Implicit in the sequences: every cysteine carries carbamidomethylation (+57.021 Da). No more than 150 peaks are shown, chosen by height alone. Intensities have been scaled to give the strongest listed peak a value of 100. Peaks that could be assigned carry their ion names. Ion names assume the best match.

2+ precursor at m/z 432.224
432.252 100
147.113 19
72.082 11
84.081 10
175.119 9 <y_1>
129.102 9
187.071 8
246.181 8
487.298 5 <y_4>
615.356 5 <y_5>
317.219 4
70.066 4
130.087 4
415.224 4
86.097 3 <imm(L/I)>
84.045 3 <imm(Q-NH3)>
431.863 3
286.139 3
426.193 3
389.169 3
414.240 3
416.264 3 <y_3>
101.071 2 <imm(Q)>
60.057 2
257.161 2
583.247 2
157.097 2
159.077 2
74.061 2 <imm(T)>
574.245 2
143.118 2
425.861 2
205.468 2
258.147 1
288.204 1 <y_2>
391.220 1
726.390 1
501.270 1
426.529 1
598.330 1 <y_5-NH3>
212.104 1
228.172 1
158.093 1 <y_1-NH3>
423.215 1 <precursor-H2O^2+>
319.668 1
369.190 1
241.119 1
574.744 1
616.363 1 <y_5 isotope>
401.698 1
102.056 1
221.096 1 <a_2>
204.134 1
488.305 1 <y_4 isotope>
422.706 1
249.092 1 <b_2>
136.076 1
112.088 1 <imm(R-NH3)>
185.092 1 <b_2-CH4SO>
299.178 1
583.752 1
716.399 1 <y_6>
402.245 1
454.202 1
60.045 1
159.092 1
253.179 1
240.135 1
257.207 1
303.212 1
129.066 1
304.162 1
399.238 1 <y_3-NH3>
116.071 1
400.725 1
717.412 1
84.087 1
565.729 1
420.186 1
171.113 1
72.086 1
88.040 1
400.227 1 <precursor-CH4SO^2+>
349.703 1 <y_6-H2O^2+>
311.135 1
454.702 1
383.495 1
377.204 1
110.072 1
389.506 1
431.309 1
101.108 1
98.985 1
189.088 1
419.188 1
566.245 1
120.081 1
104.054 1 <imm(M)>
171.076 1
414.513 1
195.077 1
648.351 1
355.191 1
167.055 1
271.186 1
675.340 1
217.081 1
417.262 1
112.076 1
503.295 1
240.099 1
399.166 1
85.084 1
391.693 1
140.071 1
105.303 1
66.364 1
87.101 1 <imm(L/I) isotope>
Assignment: M[+15.9949]TQAQLR [0.99]
PTMs: oxidation on M1
Elemental formula: C34H62N12O12S
Calculated monoisotopic mass: 862.4331 Da
Explained intensity: 15%
Bonds covered: 6 of 6
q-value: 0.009
Source protein: Nuclear respiratory factor 1 (NRF1, Q16656)
Protein's organism: Homo sapiens
Neutral mass: 862.433 Da
Residues whose order the peaks leave open: none

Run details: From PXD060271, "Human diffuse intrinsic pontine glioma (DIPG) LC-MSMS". The sample comes from Homo sapiens. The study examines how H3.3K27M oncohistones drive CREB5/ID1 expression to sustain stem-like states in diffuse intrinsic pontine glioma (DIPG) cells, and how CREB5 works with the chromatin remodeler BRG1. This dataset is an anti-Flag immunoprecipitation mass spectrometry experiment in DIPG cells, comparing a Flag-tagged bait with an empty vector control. Sample details: material: cells; extract: anti-Flag immunoprecipitation. The proteins were cleaved with trypsin. Fragmentation by HCD; spectra measured on Q Exactive HF.